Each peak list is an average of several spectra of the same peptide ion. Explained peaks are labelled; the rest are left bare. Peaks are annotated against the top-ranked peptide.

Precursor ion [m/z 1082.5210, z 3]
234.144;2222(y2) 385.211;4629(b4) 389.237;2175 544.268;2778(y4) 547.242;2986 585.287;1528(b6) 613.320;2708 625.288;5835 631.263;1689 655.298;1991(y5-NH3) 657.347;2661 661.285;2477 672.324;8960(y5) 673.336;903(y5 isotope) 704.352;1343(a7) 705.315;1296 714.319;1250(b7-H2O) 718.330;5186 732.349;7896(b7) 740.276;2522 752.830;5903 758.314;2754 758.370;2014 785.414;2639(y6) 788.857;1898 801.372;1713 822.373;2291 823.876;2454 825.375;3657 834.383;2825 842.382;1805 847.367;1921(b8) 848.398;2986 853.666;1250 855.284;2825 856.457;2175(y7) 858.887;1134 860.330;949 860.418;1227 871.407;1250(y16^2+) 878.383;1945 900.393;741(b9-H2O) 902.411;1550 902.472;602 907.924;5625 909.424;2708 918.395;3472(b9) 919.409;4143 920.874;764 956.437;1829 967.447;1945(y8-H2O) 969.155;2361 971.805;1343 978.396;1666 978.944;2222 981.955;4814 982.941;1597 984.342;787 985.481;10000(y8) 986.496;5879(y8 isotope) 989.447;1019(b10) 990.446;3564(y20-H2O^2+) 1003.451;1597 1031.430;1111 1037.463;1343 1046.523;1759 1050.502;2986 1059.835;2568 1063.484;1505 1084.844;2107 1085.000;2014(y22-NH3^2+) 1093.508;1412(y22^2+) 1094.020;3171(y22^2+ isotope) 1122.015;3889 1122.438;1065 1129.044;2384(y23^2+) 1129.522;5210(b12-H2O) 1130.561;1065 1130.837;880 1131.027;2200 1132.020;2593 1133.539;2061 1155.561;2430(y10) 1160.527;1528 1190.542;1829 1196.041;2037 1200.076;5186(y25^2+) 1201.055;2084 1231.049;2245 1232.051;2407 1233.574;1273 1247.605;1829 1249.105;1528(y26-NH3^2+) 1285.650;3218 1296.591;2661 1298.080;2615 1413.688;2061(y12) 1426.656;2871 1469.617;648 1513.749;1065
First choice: AIEAEAFDAAASTGGAAAASVEEGIEALQFYSK
Chance of being right: 0.99
Modifications: none
Theoretical neutral mass: 3244.5412 Da

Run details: The specimen is from Zea mays. How were the ions fragmented? By CID.